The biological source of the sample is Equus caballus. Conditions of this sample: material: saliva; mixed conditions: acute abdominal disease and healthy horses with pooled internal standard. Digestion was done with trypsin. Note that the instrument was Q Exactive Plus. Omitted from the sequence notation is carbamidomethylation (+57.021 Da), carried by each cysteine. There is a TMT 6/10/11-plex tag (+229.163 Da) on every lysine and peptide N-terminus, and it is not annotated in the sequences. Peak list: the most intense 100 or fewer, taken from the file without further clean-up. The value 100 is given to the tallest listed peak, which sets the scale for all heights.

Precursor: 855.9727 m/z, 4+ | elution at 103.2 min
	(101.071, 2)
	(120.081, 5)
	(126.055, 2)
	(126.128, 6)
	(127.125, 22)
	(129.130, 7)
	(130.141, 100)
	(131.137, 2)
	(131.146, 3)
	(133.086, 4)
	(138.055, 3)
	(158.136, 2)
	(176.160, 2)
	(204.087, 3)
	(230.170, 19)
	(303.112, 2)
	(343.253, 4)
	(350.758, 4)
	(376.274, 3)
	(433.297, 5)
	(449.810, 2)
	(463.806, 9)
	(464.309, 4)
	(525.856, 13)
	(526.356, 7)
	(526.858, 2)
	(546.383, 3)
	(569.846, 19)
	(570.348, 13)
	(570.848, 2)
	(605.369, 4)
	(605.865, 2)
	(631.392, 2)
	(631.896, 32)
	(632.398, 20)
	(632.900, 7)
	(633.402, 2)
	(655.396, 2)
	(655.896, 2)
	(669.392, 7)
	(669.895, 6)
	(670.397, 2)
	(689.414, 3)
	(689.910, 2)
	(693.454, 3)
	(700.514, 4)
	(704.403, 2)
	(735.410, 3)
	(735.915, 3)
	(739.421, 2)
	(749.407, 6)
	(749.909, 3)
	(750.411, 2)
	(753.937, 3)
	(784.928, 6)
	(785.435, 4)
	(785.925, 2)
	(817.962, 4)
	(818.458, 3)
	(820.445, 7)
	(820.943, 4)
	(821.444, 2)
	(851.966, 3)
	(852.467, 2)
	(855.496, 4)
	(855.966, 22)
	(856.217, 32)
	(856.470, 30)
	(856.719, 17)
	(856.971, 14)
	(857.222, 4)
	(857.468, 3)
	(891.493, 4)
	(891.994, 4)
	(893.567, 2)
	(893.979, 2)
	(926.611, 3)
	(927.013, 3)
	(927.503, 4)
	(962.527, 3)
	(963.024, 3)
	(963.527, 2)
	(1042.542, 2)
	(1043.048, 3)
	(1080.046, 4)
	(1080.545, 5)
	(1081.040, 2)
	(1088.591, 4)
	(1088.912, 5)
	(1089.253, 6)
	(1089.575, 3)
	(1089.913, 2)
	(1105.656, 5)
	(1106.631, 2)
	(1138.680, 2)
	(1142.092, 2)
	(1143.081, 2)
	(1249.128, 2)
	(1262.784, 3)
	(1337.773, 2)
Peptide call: LKPEPDAQCAAFQEDPDKFLGK
Assignment confidence: firm, 99%
Mods: only the fixed ones
Error: +1.4 ppm
Matched intensity: 84%
Backbone bonds with an ion: 18 of 21
Neutral mass: 3419.862 Da
Fragment assignments:
* 101.071 = Imm-Q
* 120.081 = Imm-F
* 126.128 = reporter
* 127.125 = reporter
* 129.130 = reporter
* 130.141 = reporter
* 131.137 = reporter
* 131.146 = reporter
* 230.170 = intact tag
* 303.112 = internal CAA
* 343.253 = b1
* 350.758 = b2++
* 376.274 = y1
* 433.297 = y2
* 463.806 = b4++
* 464.309 = b4++ 13C
* 525.856 = y5++
* 526.356 = y5++ 13C
* 526.858 = y5++ 13C2
* 546.383 = y3
* 569.846 = b6++
* 570.348 = internal PDK
* 605.369 = b7++
* 605.865 = b7++ 13C
* 631.896 = y7++
* 632.398 = y7++ 13C
* 632.900 = y7++ 13C2
* 633.402 = y7++ 13C3
* 669.392 = b8++
* 669.895 = b8++ 13C
* 670.397 = b8++ 13C2
* 689.414 = y8++
* 689.910 = y8++ 13C
* 693.454 = y4
* 700.514 = b2
* 749.407 = b9++
* 749.909 = b9++ 13C
* 750.411 = b9++ 13C2
* 753.937 = y9++
* 784.928 = b10++
* 785.435 = b10++ 13C
* 817.962 = y10++
* 818.458 = y10++ 13C
* 820.445 = b11++
* 820.943 = b11++ 13C
* 821.444 = b11++ 13C2
* 855.966 = prec++++
* 856.217 = prec++++ 13C
* 856.470 = prec++++ 13C2
* 856.719 = prec++++ 13C3
* 891.493 = y11++
* 891.994 = y11++ 13C
* 893.979 = b12++
* 926.611 = b4
* 927.013 = y12++
* 962.527 = y13++
* 963.024 = y13++ 13C
* 963.527 = y13++ 13C2
* 1042.542 = y14++
* 1043.048 = y14++ 13C
* 1080.046 = b15++
* 1080.545 = b15++ 13C
* 1081.040 = b15++ 13C2
* 1138.680 = b6
* 1142.092 = y16++
* 1262.784 = y7
* 1337.773 = b8